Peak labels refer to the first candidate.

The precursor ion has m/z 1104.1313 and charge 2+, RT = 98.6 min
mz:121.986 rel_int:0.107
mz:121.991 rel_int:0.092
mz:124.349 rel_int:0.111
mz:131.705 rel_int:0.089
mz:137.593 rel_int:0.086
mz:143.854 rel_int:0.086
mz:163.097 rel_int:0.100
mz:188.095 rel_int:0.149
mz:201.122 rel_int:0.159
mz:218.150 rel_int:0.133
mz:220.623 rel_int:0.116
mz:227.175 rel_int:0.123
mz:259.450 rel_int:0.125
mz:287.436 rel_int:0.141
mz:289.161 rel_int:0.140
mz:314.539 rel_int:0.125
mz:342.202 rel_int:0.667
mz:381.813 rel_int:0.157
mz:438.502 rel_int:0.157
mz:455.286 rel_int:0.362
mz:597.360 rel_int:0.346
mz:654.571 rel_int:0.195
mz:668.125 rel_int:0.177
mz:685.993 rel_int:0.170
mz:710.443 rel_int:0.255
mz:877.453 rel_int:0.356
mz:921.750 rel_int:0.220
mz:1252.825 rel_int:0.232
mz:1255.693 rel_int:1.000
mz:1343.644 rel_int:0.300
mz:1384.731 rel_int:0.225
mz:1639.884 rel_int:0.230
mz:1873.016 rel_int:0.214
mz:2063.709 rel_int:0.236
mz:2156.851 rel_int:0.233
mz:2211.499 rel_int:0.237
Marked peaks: y12 at 1255.693, y13 +E at 1384.731, y16 +AAL at 1639.884, b2 +LI at 227.175, b3 +D at 342.202, b4 +I at 455.286, b7 +IAA at 710.443
Putative peptide: LIDIIAALEPTLGGVNLEDIK
Posterior probability: 90%
Modified residues: none
Calculated monoisotopic mass: 2206.2461 Da
Precursor error: +0.9 ppm
Backbone bonds with an ion: 7 of 20
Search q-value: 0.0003
Protein match: NADP-dependent malic enzyme (THSYN_19390, A0A2K8UBD7)
Organism: Candidatus Thiodictyon
Observed mass: 2206.248 Da

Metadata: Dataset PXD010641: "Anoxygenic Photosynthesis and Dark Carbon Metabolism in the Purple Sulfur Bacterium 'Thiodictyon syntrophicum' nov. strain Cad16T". The sample analysed here came from Candidatus Thiodictyon syntrophicum str. Cad16. The sample: strain: Cad16T; genome: GCA_002813775.1; material: cells from in situ dialysis bag culture; medium: autotrophic Pfennig's medium II; setting: Lake Cadagno chemocline, in situ. For digestion, trypsin was used. MS2 spectra: HCD, acquired on Q Exactive.